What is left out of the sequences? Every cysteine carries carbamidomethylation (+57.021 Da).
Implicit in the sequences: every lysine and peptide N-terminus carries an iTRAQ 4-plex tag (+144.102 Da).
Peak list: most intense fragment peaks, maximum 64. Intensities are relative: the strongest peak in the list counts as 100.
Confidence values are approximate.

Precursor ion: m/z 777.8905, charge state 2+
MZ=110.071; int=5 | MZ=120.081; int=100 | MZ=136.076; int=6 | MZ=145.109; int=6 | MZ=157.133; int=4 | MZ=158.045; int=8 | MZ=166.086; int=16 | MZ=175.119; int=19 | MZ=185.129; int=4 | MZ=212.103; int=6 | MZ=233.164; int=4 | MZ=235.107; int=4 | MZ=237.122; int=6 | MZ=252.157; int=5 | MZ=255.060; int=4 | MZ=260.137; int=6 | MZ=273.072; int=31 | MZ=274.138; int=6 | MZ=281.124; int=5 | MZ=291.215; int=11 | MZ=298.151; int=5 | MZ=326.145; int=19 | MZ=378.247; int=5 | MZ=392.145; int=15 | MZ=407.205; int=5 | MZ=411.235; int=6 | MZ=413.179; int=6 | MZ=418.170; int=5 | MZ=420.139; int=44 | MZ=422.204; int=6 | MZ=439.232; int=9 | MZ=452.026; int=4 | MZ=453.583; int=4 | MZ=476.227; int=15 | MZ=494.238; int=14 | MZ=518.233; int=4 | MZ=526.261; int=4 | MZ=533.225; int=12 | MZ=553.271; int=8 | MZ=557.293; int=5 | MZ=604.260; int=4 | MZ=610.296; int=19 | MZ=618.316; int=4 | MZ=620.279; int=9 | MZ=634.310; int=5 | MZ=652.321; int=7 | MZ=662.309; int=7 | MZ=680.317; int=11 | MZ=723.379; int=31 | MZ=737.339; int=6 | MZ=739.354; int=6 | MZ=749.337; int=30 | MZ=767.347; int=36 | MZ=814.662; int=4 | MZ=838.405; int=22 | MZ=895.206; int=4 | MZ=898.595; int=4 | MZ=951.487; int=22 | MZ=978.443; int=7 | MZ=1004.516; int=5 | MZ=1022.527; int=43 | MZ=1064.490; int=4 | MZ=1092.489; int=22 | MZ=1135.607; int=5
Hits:
#1 DFSWSPGGNIIAF 99%
Calculated mass: 1553.7636 Da; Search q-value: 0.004; From protein: Eukaryotic translation initiation factor 3 subunit B (Eif3b, Q8JZQ9); Neutral mass: 1553.766 Da; Specificity: one end was not made by the enzyme; Residues whose order the peaks leave open: P6-G8
Matched peaks: immonium F = 120.081, b5 = 767.347, b5-H2O = 749.337, b9 = 1092.489, int PGGN = 326.145, y1 = 166.086, b3-H2O = 476.227, b3 = 494.238, b4 = 680.317, int PGGNI = 439.232, b8 = 978.443, b4-H2O = 662.309, a4 = 652.321, y2 = 237.122, a5 = 739.354, whole tag = 145.109, int PGG = 212.103, b1 = 260.137, b2 = 407.205, a9 = 1064.490

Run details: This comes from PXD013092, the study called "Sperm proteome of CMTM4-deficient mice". The biological source of the sample is Mus musculus. Conditions of this sample: material: sperm; itraq mix: Cmtm4 knockout and wild type. Enzymatic digestion was performed using trypsin. MS used: Q Exactive.